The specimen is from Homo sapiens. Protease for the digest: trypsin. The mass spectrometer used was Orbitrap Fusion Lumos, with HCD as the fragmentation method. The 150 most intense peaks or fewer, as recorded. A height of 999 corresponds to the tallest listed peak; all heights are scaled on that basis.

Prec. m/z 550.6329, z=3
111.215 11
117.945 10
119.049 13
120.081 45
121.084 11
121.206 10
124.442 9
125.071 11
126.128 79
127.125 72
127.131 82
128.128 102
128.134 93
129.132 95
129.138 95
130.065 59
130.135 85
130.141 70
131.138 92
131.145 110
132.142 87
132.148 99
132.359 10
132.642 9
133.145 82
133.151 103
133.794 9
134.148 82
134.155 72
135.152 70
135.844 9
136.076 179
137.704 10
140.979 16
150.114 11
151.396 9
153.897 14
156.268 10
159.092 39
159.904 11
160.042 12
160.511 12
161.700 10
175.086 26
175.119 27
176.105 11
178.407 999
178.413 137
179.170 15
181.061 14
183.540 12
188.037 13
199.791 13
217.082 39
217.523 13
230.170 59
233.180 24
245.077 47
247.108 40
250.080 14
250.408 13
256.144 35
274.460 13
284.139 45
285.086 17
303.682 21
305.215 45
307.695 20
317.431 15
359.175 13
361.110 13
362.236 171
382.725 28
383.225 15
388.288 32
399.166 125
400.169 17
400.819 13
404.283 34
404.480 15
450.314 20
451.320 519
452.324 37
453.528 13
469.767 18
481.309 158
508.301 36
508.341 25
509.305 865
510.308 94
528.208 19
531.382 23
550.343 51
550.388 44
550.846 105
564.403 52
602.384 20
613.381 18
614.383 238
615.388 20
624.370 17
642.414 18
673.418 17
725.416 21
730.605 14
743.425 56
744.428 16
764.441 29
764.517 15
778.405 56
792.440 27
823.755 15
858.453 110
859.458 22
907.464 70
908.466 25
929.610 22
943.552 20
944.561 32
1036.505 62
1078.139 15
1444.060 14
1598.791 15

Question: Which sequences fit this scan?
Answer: [TMTpro]-GFPWDEYK[TMTpro], 99%

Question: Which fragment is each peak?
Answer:
120.081  imm F
121.084  imm F 13C
126.128  reporter ion
127.125  reporter ion
127.131  reporter ion
128.128  reporter ion
128.134  reporter ion
129.132  reporter ion
129.138  reporter ion
130.135  reporter ion
130.141  reporter ion
131.138  reporter ion
131.145  reporter ion
132.142  reporter ion
132.148  reporter ion
133.145  reporter ion
133.151  reporter ion
134.148  reporter ion
134.155  reporter ion
135.152  reporter ion
136.076  imm Y
159.092  imm W
217.082  int(DE-CO)
245.077  int(DE)
256.144  int(PW-CO)
284.139  int(PW)
305.215  intact tag
307.695  y2 2+
362.236  b1
399.166  int(PWD)
400.169  int(PWD) 13C
451.320  y1
452.324  y1 13C
481.309  a2
509.305  b2
510.308  b2 13C
528.208  int(PWDE)
614.383  y2
615.388  y2 13C
725.416  y3-H2O
743.425  y3
744.428  y3 13C
764.441  a4
792.440  b4
858.453  y4
859.458  y4 13C
907.464  b5
908.466  b5 13C
1036.505  b6

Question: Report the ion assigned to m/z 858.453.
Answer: m/z 858.453 corresponds to y4, i.e. the last 4 residues (DEYK), charge 1+.

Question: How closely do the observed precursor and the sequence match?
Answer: The mass error is +1.4 ppm, as the calculated m/z is 550.6322.

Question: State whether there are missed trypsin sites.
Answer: No missed cleavages.

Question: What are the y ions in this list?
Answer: y1, y2, y3 and y4.